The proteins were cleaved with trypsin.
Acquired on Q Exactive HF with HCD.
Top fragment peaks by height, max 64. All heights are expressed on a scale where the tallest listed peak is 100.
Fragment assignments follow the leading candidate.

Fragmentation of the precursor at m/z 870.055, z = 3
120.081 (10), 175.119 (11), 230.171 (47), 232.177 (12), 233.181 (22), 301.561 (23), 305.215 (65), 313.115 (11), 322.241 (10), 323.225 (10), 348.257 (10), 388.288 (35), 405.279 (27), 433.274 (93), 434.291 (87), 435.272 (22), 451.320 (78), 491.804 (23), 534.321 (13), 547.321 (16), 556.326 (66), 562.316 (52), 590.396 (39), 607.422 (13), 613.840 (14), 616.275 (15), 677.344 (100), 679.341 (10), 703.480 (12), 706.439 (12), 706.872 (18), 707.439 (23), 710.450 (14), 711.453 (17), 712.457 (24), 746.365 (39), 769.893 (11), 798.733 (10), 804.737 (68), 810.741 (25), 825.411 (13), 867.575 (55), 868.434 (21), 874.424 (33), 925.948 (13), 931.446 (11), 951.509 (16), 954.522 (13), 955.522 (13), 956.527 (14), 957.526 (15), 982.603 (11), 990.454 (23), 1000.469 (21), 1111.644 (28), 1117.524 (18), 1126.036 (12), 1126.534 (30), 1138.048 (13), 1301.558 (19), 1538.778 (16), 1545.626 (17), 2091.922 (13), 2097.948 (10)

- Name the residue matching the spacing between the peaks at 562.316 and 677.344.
  The gap equals 115.028 and corresponds to aspartate (D), which has a residue mass of 115.027.

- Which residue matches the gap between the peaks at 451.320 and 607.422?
  It works out to 156.102, which fits arginine (R) (residue mass 156.101).

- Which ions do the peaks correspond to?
  y1 at 451.320, y2 at 607.422, y4 at 867.575, y4++ at 434.291, y5 at 982.603, y5++ at 491.804, y6 at 1111.644, y6++ at 556.326, y7++ at 613.840, y9++ at 706.872, b1 at 433.274, b2 at 562.316, b3 at 677.344, y2-NH3 at 590.396, y3-NH3 at 703.480, y6-H2O++ at 547.321, y11-H3PO4 at 1538.778, y11-H3PO4++ at 769.893, b4-H3PO4 at 746.365, b5-H3PO4 at 874.424, b6-H3PO4 at 931.446, a1 at 405.279, a2 at 534.321, immonium F at 120.081, tag ion at 305.215

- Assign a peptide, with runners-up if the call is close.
  (+304.21)-QEDS(+79.97)QGS(+79.97)GEDEDFIRK(+304.21)
Estimated confidence: confident, 99%